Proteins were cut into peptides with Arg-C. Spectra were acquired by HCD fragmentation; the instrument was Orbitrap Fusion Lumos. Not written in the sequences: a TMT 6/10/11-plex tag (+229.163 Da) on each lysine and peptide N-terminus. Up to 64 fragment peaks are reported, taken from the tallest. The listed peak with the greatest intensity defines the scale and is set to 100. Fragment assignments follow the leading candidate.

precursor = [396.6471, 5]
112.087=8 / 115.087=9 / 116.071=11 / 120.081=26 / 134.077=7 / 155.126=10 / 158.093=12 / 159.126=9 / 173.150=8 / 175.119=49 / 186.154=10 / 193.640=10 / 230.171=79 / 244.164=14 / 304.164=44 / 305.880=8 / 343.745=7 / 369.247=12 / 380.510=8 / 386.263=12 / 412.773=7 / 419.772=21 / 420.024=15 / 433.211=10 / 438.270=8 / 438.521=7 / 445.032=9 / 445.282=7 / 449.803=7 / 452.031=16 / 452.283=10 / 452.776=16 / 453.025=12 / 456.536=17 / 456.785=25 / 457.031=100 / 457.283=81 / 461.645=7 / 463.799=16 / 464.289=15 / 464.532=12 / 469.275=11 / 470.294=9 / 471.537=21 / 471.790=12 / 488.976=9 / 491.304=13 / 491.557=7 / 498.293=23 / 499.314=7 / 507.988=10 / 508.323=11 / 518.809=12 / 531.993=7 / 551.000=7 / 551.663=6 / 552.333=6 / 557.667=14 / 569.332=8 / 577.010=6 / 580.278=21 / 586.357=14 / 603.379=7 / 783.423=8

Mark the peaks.
y1 at 175.119, y2 at 304.164, y3 at 433.211, y4 at 580.278, y5++ at 469.275, y6++ at 518.809, y8+++ at 488.976, y9+++ at 531.993, b1++ at 193.640, b3 at 586.357, y1-NH3 at 158.093, b2-NH3 at 498.293, b3-NH3 at 569.332, b4-NH3++ at 463.799, R-NH3 immonium at 112.087, F immonium at 120.081, cleaved tag at 230.171

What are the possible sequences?
REAKVKFEER
Posterior probability: 99%